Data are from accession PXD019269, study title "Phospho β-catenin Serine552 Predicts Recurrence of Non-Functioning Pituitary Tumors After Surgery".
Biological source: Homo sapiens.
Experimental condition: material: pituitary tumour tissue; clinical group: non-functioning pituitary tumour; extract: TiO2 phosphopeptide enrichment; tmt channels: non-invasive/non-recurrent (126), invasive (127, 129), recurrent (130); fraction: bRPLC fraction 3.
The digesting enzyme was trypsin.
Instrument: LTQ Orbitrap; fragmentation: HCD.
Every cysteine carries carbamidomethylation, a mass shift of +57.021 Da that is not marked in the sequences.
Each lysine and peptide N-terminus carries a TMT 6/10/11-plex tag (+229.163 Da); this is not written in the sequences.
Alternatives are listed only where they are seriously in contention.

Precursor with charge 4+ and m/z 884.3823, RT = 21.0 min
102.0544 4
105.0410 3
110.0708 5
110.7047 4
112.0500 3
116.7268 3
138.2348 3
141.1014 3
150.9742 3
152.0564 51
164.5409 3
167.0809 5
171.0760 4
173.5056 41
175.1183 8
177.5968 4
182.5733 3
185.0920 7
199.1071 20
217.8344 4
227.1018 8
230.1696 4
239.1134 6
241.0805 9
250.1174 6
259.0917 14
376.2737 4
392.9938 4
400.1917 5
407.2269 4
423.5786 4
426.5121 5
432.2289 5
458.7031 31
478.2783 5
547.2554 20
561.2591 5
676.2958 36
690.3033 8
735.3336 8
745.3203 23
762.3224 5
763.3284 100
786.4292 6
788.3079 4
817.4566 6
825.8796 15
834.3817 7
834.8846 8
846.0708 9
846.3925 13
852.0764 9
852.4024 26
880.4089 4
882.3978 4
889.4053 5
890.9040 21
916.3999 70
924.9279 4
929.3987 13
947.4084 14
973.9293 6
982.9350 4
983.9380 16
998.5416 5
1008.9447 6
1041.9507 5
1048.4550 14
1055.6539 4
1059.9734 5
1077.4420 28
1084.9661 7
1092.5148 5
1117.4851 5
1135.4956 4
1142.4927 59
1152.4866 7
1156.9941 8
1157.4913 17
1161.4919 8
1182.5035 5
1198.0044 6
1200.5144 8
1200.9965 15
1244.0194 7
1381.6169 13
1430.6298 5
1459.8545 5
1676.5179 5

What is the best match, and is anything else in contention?
SDDESPSTSSGSSDADQRDPAAPEPEEQEER
Confidence: almost certain

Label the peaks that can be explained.
y1 +R 175.1183
y4 +QEE 561.2591
y5 +E 690.3033
y7 +PE 916.3999
y7++ 458.7031
y9 +PE 1142.4927
y12 +PAA 1381.6169
y15++ +QRD 890.9040
y17++ +AD 983.9380
y19++ +SD 1084.9661
y21++ +GS 1156.9941
y22++ +S 1200.5144
y23++ +S 1244.0194
b2 +SD 432.2289
b3 +D 547.2554
b4 +E 676.2958
b5 +S 763.3284
b7 +PS 947.4084
b8 +T 1048.4550
b9 +S 1135.4956
b19++ 1077.4420
b21++ +PA 1161.4919
y15-NH3++ 882.3978
b5-H2O 745.3203
b7-H2O 929.3987
b9-H2O 1117.4851
b21-H2O++ 1152.4866
a5 735.3336
int SP-H2O 167.0809
int SP 185.0920
int PE-CO 199.1071
int PE 227.1018
int EE-H2O 241.0805
int EE 259.0917
int DQR 400.1917
immonium E 102.0544
intact tag 230.1696
y21++ isotope 1157.4913

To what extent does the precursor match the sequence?
The calculated m/z equals 884.3820; accordingly, the error equals +0.3 ppm.

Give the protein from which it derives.
Ubiquitin-conjugating enzyme E2 E3 (UBE2E3, Q969T4), residues 8 to 38.